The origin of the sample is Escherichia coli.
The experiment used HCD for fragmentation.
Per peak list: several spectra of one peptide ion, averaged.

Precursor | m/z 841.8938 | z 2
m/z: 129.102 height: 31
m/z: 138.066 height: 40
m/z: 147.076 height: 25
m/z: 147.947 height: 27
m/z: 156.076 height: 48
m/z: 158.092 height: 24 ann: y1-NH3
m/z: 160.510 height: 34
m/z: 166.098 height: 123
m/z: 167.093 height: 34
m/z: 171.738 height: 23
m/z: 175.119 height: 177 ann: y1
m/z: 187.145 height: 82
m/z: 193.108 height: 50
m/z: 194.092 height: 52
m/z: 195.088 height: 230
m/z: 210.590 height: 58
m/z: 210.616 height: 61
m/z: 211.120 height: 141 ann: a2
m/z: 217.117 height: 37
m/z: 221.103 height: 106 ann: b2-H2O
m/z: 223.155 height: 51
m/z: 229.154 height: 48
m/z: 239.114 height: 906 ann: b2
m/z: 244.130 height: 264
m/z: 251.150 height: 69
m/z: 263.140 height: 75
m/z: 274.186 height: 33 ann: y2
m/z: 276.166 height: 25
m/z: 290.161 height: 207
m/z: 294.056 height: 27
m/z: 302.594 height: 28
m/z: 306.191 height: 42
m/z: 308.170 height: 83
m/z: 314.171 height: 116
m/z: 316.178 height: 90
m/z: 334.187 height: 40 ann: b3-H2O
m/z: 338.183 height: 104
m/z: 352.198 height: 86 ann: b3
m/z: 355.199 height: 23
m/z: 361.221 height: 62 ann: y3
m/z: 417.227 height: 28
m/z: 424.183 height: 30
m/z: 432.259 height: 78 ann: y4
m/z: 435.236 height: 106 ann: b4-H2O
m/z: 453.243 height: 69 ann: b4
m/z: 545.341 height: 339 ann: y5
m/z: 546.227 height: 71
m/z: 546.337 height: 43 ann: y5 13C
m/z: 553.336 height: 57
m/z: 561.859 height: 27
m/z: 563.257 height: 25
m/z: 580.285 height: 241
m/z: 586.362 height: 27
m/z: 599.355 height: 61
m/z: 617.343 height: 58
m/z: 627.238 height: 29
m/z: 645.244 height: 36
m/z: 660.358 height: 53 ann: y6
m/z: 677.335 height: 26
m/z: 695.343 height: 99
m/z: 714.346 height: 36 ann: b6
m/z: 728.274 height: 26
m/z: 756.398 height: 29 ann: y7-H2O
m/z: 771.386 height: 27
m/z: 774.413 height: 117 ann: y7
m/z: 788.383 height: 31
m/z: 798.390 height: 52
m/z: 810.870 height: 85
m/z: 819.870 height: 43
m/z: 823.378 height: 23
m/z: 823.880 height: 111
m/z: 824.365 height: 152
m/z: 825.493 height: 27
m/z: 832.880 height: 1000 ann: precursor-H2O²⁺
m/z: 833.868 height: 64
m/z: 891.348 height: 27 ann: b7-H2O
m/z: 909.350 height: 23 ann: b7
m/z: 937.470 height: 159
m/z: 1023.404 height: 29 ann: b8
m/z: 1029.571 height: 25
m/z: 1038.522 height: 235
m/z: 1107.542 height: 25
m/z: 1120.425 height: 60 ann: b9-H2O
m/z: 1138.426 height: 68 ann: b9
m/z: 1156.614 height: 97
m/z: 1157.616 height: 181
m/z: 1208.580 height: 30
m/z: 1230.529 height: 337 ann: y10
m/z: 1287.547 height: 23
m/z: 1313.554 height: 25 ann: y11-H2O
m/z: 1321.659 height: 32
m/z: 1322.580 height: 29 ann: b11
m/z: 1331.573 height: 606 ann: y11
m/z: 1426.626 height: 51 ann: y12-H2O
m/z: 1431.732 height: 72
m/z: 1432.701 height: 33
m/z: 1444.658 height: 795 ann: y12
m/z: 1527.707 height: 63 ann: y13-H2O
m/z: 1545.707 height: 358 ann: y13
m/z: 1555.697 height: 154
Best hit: HTLTC(cam)TF(triox)NDLASVR, probability 99%
Modifications: carbamidomethylation on C5 and trioxidation on F7
Calculated mass: 1681.7730 Da
Bonds covered: 12 of 13